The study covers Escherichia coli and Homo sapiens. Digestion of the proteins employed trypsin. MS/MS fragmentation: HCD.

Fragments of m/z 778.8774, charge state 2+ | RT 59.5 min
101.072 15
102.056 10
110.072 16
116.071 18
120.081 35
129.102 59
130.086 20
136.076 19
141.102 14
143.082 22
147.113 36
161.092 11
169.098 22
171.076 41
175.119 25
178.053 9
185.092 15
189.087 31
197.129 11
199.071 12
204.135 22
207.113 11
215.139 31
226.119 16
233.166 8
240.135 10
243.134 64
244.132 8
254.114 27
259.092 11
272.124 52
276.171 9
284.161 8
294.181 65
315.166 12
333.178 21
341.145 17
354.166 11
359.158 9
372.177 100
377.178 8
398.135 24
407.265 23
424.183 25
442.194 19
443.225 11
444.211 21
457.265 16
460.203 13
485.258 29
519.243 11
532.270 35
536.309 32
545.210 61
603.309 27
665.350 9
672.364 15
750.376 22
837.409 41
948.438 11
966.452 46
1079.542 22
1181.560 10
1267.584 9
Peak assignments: 129.102 is y(1)-H2O, 272.124 is b(3)-H2O, 966.452 is y(8), 171.076 is b(2)-H2O, 837.409 is y(7), 147.113 is y(1), 532.270 is y(4), 120.081 is imm F, 189.087 is b(2), 603.309 is y(5), 1079.542 is y(9), 750.376 is y(6), 333.178 is y(2), 444.211 is y(3)-NH3, 130.086 is y(1)-NH3, 101.072 is imm Q, 460.203 is b(5)-H2O, 315.166 is y(2)-H2O, 161.092 is a(2), 948.438 is y(8)-H2O, 443.225 is y(3)-H2O, 102.056 is imm E, 359.158 is b(4)-H2O
Candidates:
1. STTSTIESFAAQE[Carbamidomethyl]K (75%)